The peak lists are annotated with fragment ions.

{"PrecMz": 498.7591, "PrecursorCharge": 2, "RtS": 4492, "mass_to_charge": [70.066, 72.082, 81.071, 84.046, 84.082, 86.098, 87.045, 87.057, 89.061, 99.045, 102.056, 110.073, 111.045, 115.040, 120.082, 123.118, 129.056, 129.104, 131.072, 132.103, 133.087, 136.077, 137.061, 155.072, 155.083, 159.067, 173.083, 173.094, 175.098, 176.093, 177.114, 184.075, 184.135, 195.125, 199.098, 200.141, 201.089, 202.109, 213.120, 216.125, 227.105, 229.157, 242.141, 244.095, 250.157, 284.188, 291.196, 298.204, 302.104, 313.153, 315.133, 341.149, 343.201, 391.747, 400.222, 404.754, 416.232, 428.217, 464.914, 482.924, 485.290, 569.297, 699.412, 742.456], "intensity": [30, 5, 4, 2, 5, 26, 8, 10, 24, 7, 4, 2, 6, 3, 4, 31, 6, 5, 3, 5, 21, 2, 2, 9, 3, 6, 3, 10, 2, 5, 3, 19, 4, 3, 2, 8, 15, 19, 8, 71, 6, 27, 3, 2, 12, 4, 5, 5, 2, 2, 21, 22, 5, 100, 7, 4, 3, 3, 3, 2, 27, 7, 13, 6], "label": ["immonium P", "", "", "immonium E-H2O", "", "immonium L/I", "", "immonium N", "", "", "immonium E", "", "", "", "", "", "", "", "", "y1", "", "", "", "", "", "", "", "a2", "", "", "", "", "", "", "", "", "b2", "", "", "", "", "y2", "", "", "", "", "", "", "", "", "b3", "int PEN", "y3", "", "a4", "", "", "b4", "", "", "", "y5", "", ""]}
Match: AENIPENPL - very high
Modified residues: none
Elemental formula: C43H69N11O16
Share of listed intensity explained: 28%
Cleavages seen: 6 of 8
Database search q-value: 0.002
Order not shown by the fragments: A1-E2, P5-E6

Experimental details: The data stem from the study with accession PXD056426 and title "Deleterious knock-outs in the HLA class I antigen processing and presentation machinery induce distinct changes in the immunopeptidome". Derived from Homo sapiens. Sample details: strain: HAP1; material: cultured cells; extract: HLA class I immunopeptides (W6/32 immunoprecipitation). No protease was added before measurement. Setup: Q Exactive HF, HCD.